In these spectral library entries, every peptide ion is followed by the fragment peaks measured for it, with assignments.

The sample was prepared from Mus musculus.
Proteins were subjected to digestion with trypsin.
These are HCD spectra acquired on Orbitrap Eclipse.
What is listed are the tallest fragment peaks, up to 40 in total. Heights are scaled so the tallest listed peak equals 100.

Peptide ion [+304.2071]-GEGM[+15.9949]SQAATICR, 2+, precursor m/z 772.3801
MZ=175.119|INT=32 (y1)
MZ=181.599|INT=56
MZ=216.098|INT=9
MZ=230.170|INT=32
MZ=233.180|INT=10
MZ=239.095|INT=10
MZ=261.101|INT=14 (y2-NH3)
MZ=278.128|INT=10 (y2)
MZ=305.214|INT=29 (whole tag)
MZ=362.235|INT=13 (b1)
MZ=376.251|INT=9
MZ=391.212|INT=14 (y3)
MZ=392.246|INT=22
MZ=451.319|INT=13
MZ=463.282|INT=12 (a2)
MZ=475.234|INT=10 (y4-NH3)
MZ=491.277|INT=14 (b2)
MZ=548.299|INT=10 (b3)
MZ=631.335|INT=10 (b4-CH4SO)
MZ=690.453|INT=26
MZ=697.853|INT=12
MZ=710.377|INT=8
MZ=718.367|INT=17 (b5-CH4SO)
MZ=740.380|INT=100 (precursor-CH4SO 2+)
MZ=762.392|INT=24 (y7)
MZ=846.427|INT=8 (b6-CH4SO)
MZ=849.423|INT=18 (y8)
MZ=857.391|INT=17
MZ=877.458|INT=15
MZ=989.482|INT=24 (y10-CH4SO)
MZ=1250.589|INT=16
MZ=1302.597|INT=10
MZ=1306.610|INT=16
MZ=1307.610|INT=19
MZ=1318.615|INT=38
MZ=1319.617|INT=51
MZ=1322.623|INT=49
MZ=1323.630|INT=54
MZ=1324.633|INT=93
MZ=1388.729|INT=14
ID confidence: 0.99

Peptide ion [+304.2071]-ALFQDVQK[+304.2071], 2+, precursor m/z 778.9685
MZ=110.071|INT=13
MZ=120.081|INT=12 (imm F)
MZ=136.076|INT=6
MZ=175.119|INT=12
MZ=181.593|INT=5
MZ=181.600|INT=34
MZ=230.170|INT=36
MZ=232.177|INT=7
MZ=233.180|INT=17
MZ=244.093|INT=5 (int QD)
MZ=276.135|INT=7 (int FQ)
MZ=305.214|INT=45 (whole tag)
MZ=323.225|INT=5
MZ=348.257|INT=26 (a1)
MZ=376.251|INT=100 (b1)
MZ=388.288|INT=12
MZ=391.161|INT=10 (int FQD)
MZ=451.320|INT=54 (y1)
MZ=461.341|INT=10 (a2)
MZ=489.335|INT=48 (b2)
MZ=562.352|INT=10 (y2-NH3)
MZ=579.378|INT=26 (y2)
MZ=608.409|INT=12 (a3)
MZ=636.404|INT=25 (b3)
MZ=653.432|INT=5
MZ=678.447|INT=24 (y3)
MZ=736.467|INT=6 (a4)
MZ=764.462|INT=13 (b4)
MZ=793.474|INT=11 (y4)
MZ=879.489|INT=56 (b5)
MZ=904.507|INT=6 (y5-NH3)
MZ=921.531|INT=7 (y5)
MZ=978.557|INT=13 (b6)
MZ=1068.600|INT=9 (y6)
MZ=1106.615|INT=9 (b7)
MZ=1181.684|INT=7 (y7)
MZ=1395.793|INT=7
MZ=1396.791|INT=13
MZ=1399.799|INT=5
MZ=1401.809|INT=12
ID confidence: 0.99